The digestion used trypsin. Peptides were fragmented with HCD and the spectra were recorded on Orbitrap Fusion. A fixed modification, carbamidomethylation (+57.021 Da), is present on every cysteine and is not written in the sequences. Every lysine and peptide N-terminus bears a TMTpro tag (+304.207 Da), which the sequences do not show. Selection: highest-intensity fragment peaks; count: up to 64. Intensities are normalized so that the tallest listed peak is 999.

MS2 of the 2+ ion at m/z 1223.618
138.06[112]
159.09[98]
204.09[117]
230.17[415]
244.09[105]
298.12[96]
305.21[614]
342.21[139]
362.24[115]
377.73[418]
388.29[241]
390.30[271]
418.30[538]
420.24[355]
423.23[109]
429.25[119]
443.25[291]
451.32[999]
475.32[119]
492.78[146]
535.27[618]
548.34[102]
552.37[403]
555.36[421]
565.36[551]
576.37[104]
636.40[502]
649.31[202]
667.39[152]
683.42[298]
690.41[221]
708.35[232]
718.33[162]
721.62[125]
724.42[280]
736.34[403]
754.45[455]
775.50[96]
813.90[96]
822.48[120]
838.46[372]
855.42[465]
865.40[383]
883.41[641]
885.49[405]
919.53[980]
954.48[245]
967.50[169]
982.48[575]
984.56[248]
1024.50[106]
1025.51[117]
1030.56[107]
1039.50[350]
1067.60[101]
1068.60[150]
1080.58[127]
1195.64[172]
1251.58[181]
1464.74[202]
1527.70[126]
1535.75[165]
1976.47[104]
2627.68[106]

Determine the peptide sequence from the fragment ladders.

With m/z 1223.618 and charge 2+, the precursor has a neutral mass of 2445.221 Da.

y series | from C-terminus | start H2O + H+ (19.018):
y1 451.32: +432.30 = K(+304.21)
y2 565.36: +114.04 = N
y3 636.40: +71.04 = A
y4 822.48: +186.08 = W
y5 919.53: +97.05 = P
y7 1195.64: +276.11 = possibly E + F (order not shown)
y 1464.74: +269.10 = an unresolved gap
Difference between MH+ and the last y ion: 981.49 = an unresolved gap

We read the b series from the N-terminus, starting from a proton (1.007):
b1 420.24: +419.23 = D with the terminal +304.21
b2 535.27: +115.03 = D
b3 649.31: +114.04 = N
b4 736.34: +87.03 = S
b5 883.41: +147.07 = F
b6 982.48: +99.07 = V
b7 1039.50: +57.02 = G
b9 1251.58: +212.08 = possibly D + P (order not shown)
b11 1527.70: +276.12 = possibly E + F (order not shown)

Combined: DDNSFVG<212.08><276.12>PWANK. These steps give only the mass of each gap.

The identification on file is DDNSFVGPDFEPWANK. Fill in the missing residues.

The gap of 212.08 is PD, calculated 212.080.
The gap of 276.12 is FE, calculated 276.111.
Calculated mass 2445.210 Da; observed 2445.221 Da.

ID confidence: 99%
Assignments: 451.32 (y1), 565.36 (y2), 636.40 (y3), 822.48 (y4), 919.53 (y5), 1195.64 (y7), 1464.74 (y10), 420.24 (b1), 535.27 (b2), 649.31 (b3), 736.34 (b4), 883.41 (b5), 982.48 (b6), 1039.50 (b7), 1251.58 (b9), 1527.70 (b11), 548.34 (y2-NH3), 1030.56 (y6-H2O), 718.33 (b4-H2O), 865.40 (b5-H2O), 708.35 (a4), 855.42 (a5), 954.48 (a6), 159.09 (immonium W), 305.21 (intact tag)
Probably mixed in: IHQAMVTSLNEDNESVTVEWIENGDTK/3 at m/z 1223.29, with 552.37 (y2), 555.36 (b2), 667.39 (y3), 683.42 (b3), 724.42 (y4), 754.45 (b4), 838.46 (y5), 885.49 (b5), 967.50 (y6), 984.56 (b6), 1080.58 (y7)